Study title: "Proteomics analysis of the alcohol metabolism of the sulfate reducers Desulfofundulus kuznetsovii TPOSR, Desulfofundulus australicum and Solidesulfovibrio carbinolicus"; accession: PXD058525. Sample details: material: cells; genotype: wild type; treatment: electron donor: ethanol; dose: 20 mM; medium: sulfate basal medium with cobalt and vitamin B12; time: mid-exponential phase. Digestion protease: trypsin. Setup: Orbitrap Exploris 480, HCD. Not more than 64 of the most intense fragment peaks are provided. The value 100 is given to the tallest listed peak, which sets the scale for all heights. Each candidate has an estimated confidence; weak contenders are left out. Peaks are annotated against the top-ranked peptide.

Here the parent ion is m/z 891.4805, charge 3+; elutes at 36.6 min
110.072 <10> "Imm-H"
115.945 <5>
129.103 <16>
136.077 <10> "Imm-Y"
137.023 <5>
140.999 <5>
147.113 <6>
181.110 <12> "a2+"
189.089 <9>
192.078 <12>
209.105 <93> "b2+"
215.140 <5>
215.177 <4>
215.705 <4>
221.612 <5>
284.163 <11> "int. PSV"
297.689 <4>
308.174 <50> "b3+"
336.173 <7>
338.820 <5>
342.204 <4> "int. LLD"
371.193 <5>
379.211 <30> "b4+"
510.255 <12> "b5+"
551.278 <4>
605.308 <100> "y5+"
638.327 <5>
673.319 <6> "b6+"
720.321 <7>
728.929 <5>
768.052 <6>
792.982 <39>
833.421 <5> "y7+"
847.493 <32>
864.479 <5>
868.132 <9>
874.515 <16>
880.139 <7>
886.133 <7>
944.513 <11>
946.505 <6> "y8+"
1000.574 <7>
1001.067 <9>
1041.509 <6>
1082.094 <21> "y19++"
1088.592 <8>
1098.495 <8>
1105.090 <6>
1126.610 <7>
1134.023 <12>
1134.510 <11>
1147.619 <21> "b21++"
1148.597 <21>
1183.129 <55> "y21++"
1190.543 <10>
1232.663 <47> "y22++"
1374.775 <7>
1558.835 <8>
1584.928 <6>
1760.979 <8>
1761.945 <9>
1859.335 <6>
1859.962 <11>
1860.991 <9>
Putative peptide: AHVAMYLFRPSVTGPVLLDPEGFR, probability 0.90
Mods: none
Monoisotopic mass: 2671.3945 Da
Precursor mass error: +9.4 ppm
Matched intensity: 54%
Backbone bonds with an ion: 9 of 23
Source protein: Branched-chain amino acid ABC transporter substrate-binding protein (C3Y92_07870, A0A4P6HMG3)
Location: 396-419
Measured neutral mass: 2671.420 Da
Order not shown by the fragments: A1-H2, L7-V16, L18-D19, P20-E21, G22-R24